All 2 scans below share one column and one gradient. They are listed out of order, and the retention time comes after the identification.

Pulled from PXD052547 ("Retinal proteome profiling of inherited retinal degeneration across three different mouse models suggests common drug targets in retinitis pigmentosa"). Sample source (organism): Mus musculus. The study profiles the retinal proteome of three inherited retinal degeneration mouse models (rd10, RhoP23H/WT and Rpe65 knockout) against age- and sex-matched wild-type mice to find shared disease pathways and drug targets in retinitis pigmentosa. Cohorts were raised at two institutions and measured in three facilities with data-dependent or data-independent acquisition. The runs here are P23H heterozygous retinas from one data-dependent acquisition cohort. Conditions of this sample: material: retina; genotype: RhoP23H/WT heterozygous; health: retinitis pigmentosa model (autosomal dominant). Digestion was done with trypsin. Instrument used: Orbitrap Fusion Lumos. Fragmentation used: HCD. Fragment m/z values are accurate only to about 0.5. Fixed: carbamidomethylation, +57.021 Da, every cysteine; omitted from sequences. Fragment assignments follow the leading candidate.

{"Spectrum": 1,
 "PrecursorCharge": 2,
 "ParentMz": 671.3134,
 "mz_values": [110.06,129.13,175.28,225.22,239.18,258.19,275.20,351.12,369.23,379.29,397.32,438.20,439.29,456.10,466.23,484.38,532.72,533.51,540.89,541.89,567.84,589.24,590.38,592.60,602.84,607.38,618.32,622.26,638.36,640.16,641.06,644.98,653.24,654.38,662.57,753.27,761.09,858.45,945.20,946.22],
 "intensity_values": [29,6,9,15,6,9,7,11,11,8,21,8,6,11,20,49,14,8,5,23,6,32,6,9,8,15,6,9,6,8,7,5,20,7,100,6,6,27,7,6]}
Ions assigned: 175.28 (y1), 589.24 (y6), 858.45 (y9), 541.89 (y11++), 592.60 (y12++), 397.32 (b4), 484.38 (b5), 638.36 (b7), 753.27 (b8), 379.29 (b4-H2O), 466.23 (b5-H2O), 369.23 (a4), 456.10 (a5), 662.57 (precursor-H2O++), 110.06 (imm H), 590.38 (y6 isotope)
Peptide: TGTHSPGDAAGSQR
P(correct): 0.99
Recorded at 26.7 min

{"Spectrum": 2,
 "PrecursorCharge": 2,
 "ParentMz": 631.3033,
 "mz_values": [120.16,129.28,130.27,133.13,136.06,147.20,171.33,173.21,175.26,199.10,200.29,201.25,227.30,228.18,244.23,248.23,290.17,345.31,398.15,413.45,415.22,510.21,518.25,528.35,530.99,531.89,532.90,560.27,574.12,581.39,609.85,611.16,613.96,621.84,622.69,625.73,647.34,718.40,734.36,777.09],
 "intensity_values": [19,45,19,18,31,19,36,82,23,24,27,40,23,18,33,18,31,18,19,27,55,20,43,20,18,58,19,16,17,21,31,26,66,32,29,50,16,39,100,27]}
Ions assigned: 175.26 (y1), 290.17 (y2), 518.25 (y4), 647.34 (y5), 734.36 (y6), 244.23 (b2), 415.22 (b3), 528.35 (b4), 398.15 (b3-NH3), 510.21 (b4-H2O)
Peptide: DQK[+43.0058]LSELDDR
P(correct): 0.90
Recorded at 47.2 min